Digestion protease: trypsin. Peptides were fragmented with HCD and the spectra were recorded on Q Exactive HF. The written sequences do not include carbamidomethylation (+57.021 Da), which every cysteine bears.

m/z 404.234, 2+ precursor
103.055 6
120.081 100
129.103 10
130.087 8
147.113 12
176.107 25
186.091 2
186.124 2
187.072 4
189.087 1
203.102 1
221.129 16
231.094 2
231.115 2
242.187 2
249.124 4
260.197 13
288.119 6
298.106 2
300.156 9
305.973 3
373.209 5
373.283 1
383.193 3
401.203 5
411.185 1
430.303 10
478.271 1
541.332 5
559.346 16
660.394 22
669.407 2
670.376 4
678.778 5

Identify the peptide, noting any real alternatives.
FTEGLLK
Probability correct: 99%

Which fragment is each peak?
120.081 Imm-F | 129.103 y_1-18 | 130.087 y_1-17 | 147.113 y_1 | 187.072 int. EG | 221.129 a_2 | 231.115 b_2-18 | 242.187 y_2-18 | 249.124 b_2 | 260.197 y_2 | 288.119 int. TEG | 300.156 int. EGL | 373.283 y_3 | 401.203 int. TEGL | 430.303 y_4 | 541.332 y_5-18 | 559.346 y_5 | 660.394 y_6

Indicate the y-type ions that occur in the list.
y1, y2, y3, y4, y5 and y6.

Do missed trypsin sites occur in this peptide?
None were missed.